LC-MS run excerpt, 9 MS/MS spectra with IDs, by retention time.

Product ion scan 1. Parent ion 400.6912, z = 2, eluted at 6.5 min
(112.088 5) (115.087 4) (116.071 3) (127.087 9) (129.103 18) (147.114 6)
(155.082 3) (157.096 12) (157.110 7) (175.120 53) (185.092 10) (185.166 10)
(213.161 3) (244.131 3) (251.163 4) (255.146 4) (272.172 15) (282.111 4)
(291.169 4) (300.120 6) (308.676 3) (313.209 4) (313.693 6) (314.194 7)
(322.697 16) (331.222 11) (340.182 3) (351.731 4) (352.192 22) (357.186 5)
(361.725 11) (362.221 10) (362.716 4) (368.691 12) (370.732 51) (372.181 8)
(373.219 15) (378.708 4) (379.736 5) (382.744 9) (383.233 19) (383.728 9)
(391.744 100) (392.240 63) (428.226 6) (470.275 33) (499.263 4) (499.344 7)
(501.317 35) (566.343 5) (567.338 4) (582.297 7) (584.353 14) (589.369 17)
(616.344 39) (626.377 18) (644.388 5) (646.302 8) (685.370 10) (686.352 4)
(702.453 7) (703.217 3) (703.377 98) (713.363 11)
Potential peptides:
* GPM[Oxidation]AHGSK: strong
Share of listed intensity explained: 9%; Cleavages seen: 6 of 7
Peak identities: 147.114 y1+; 291.169 y3+; 428.226 y4+; 499.263 y5+; 646.302 y6+; 372.181 y7++; 155.082 b2+; 129.103 y1-H2O+; 340.182 y7-CH4SO++; 127.087 a2+; 368.691 precursor-CH4SO++

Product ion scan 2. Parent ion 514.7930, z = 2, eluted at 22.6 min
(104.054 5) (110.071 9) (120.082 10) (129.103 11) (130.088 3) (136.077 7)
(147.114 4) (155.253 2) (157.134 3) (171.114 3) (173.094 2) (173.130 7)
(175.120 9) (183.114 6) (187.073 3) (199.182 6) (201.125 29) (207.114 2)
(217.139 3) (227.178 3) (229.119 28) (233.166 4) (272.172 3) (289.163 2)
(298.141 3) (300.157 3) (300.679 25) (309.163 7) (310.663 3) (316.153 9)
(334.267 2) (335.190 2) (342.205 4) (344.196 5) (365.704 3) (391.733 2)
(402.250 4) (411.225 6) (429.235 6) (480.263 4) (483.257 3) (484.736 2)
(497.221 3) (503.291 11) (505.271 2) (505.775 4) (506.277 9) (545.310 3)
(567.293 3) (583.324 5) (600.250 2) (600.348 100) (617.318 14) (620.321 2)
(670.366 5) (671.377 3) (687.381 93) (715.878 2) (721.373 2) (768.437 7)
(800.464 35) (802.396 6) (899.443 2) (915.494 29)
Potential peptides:
* LDISPTINR: very strong
Share of listed intensity explained: 69%; Cleavages seen: 8 of 8; Protein match: Acetyltransferase (SAMN02745219_00380, A0A1M6BBU5)
Peak identities: 175.120 y1+; 289.163 y2+; 402.250 y3+; 503.291 y4+; 600.348 y5+; 300.679 y5++; 687.381 y6+; 344.196 y6++; 800.464 y7+; 915.494 y8+; 229.119 b2+; 342.205 b3+; 429.235 b4+; 583.324 y5-NH3+; 335.190 y6-H2O++; 391.733 y7-H2O++; 411.225 b4-H2O+; 201.125 a2+; 506.277 precursor-NH3++; 298.141 internal-DIS-H2O; 316.153 internal-DIS

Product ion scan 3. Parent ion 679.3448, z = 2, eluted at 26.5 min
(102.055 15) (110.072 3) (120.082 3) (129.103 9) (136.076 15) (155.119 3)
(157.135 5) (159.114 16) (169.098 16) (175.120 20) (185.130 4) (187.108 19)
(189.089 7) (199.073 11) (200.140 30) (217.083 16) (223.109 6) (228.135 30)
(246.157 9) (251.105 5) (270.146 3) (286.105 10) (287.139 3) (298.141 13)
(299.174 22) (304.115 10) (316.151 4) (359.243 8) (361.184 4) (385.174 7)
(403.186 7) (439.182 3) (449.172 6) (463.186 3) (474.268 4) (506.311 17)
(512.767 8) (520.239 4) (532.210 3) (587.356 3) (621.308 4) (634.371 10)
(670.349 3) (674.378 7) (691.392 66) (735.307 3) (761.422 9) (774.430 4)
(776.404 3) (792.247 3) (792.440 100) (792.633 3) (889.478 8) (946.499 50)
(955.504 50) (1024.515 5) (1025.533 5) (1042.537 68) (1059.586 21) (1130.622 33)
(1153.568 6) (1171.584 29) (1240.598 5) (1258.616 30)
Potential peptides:
* VSESYTGQFLAR: very strong
Share of listed intensity explained: 69%; Cleavages seen: 11 of 11; Protein match: UvrABC system protein A (uvrA, A0A1M6C3E3)
Peak identities: 175.120 y1+; 246.157 y2+; 359.243 y3+; 506.311 y4+; 634.371 y5+; 691.392 y6+; 792.440 y7+; 955.504 y8+; 1042.537 y9+; 1171.584 y10+; 1258.616 y11+; 187.108 b2+; 316.151 b3+; 403.186 b4+; 774.430 y7-H2O+; 512.767 y9-H2O++; 1153.568 y10-H2O+; 1240.598 y11-H2O+; 169.098 b2-H2O+; 298.141 b3-H2O+; 385.174 b4-H2O+; 159.114 a2+; 157.135 internal-LA-CO; 185.130 internal-LA; 189.089 internal-SE-CO; 199.073 internal-SE-H2O; 217.083 internal-SE; 223.109 internal-SY-CO; 251.105 internal-SY; 286.105 internal-SES-H2O; 287.139 internal-TGQ; 304.115 internal-SES; 102.055 imm. E; 120.082 imm. F; 136.076 imm. Y

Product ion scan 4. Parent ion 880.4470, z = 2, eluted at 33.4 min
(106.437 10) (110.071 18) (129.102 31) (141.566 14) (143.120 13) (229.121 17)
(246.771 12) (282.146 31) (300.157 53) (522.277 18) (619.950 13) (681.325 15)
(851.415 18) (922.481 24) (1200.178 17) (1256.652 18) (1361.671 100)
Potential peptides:
* EVAVPDNLASEIPSYR: strong
Share of listed intensity explained: 62%; Cleavages seen: 6 of 15; Protein match: Elongation factor G (SAMN02745219_00901, A0A1M6DGA6)
Peak identities: 522.277 y4+; 851.415 y7+; 922.481 y8+; 1361.671 y12+; 229.121 b2+; 300.157 b3+; 282.146 b3-H2O+

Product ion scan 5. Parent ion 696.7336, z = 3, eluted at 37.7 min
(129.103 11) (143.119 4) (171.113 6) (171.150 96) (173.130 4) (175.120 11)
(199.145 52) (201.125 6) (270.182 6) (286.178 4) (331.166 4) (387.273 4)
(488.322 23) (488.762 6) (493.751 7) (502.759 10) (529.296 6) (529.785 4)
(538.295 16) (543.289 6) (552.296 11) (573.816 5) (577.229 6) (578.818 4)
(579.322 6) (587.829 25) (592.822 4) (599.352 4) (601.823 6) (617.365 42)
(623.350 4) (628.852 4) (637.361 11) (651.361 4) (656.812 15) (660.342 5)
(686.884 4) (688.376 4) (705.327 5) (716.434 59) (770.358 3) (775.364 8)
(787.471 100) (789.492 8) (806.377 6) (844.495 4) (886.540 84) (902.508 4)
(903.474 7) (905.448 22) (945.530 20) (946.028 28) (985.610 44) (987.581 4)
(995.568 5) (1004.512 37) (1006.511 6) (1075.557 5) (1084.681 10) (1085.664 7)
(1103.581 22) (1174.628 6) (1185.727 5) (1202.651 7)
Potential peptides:
* VVSDKMDKTVVVAVETLVR: very strong
Share of listed intensity explained: 79%; Cleavages seen: 16 of 18; Protein match: Small ribosomal subunit protein uS17 (rpsQ, A0A1M6G8N6)
Peak identities: 175.120 y1+; 387.273 y3+; 488.322 y4+; 617.365 y5+; 716.434 y6+; 787.471 y7+; 886.540 y8+; 985.610 y9+; 1084.681 y10+; 1185.727 y11+; 844.495 y15++; 945.530 y17++; 199.145 b2+; 286.178 b3+; 529.296 b5+; 660.342 b6+; 775.364 b7+; 903.474 b8+; 1004.512 b9+; 502.759 b9++; 1103.581 b10+; 552.296 b10++; 1202.651 b11+; 601.823 b11++; 651.361 b12++; 686.884 b13++; 599.352 y5-H2O+; 493.751 b9-H2O++; 543.289 b10-H2O++; 592.822 b11-H2O++; 171.150 a2+; 143.119 internal-VA-CO; 171.113 internal-VA; 173.130 internal-TV-CO; 201.125 internal-TV; 270.182 internal-VVA; 331.166 internal-SDK; 946.028 y17++ M+1

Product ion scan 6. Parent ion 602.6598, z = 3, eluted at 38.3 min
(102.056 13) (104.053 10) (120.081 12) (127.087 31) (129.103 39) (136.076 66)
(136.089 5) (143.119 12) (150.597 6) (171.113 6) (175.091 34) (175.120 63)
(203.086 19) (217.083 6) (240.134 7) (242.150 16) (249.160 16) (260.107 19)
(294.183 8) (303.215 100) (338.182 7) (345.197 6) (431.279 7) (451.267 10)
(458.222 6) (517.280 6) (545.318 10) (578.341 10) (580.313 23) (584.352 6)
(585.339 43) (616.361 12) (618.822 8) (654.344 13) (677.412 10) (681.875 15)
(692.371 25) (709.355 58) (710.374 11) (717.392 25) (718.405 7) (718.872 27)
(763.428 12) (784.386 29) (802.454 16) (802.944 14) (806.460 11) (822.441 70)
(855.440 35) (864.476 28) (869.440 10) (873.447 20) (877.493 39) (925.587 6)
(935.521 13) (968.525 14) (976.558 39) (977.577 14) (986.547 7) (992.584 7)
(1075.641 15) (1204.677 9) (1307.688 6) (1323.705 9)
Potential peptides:
* AMGLAGTEVVAEVFAGKR: very strong
Share of listed intensity explained: 38%; Cleavages seen: 14 of 17; Protein match: Nicotinate phosphoribosyltransferase (SAMN02745219_02873, A0A1M6KG07)
Peak identities: 175.120 y1+; 303.215 y2+; 431.279 y4+; 578.341 y5+; 677.412 y6+; 806.460 y7+; 877.493 y8+; 976.558 y9+; 1075.641 y10+; 1204.677 y11+; 681.875 y13++; 717.392 y14++; 802.454 y16++; 203.086 b2+; 260.107 b3+; 175.091 a2+; 242.150 internal-GLA; 102.056 imm. E; 104.053 imm. M; 120.081 imm. F
Probably mixed in: EGGLKPQYIIEELYR, 3+, precursor 603.33. Ions: 338.182 y2+; 451.267 y3+; 580.313 y4+; 709.355 y5+; 822.441 y6+; 873.447 b8+; 935.521 y7+; 1323.705 y10+

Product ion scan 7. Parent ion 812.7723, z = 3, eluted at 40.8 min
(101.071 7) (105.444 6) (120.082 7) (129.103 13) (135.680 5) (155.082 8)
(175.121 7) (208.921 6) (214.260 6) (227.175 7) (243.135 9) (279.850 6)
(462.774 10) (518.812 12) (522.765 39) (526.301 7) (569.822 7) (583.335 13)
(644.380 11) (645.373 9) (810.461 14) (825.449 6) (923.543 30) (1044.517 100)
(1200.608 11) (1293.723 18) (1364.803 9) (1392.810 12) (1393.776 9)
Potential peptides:
* SRQPDLLIIEAGVPGMDGLEVAR: strong
Share of listed intensity explained: 76%; Cleavages seen: 9 of 22; Protein match: Stage 0 sporulation protein A homolog (SAMN02745219_02633, A0A1M6JKL3)
Peak identities: 175.121 y1+; 644.380 y6+; 1044.517 y10+; 522.765 y10++; 1200.608 y12+; 810.461 b7+; 923.543 b8+; 518.812 b9++; 583.335 b10++; 1293.723 b12+; 1392.810 b13+; 1364.803 a13+; 155.082 internal-PG; 227.175 internal-LL; 243.135 internal-IE; 101.071 imm. Q

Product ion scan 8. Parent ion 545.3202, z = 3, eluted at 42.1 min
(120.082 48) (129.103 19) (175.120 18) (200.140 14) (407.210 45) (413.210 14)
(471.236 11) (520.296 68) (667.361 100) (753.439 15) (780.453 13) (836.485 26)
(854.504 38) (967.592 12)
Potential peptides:
* KLVPSIDTLFLMTR: strong
Share of listed intensity explained: 87%; Cleavages seen: 6 of 13; Protein match: Phosphopantetheine adenylyltransferase (coaD, A0A1M6KGP6)
Peak identities: 175.120 y1+; 407.210 y3+; 520.296 y4+; 667.361 y5+; 780.453 y6+; 753.439 y13++; 854.504 b8+; 967.592 b9+; 836.485 b8-H2O+; 120.082 imm. F

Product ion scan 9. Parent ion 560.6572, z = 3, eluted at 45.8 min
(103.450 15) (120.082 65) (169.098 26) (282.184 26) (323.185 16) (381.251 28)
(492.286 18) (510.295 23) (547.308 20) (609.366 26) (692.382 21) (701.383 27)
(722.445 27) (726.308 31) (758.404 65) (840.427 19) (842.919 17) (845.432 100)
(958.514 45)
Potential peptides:
* LDIPAIVISGGPMLAGR: strong
Share of listed intensity explained: 66%; Cleavages seen: 6 of 16; Protein match: Dihydroxy-acid dehydratase (ilvD, A0A1M6E5L9)
Peak identities: 547.308 y5+; 701.383 y7+; 758.404 y8+; 845.432 y9+; 958.514 y10+; 510.295 b5+; 722.445 b7+; 492.286 b5-H2O+; 169.098 internal-PA; 282.184 internal-IPA; 381.251 internal-PAIV

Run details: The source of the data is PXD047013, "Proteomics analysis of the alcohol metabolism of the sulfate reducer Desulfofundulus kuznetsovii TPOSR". Sample origin: Desulfofundulus sp. TPOSR. Recorded for this sample: strain: TPOSR (DSM 110707); genome: GCF_011393055.1; material: cells; treatment: lactate (20 mM) as electron donor; time: mid-exponential phase. enzyme=trypsin. For these measurements the instrument was Orbitrap Exploris 480 and fragmentation was done by HCD.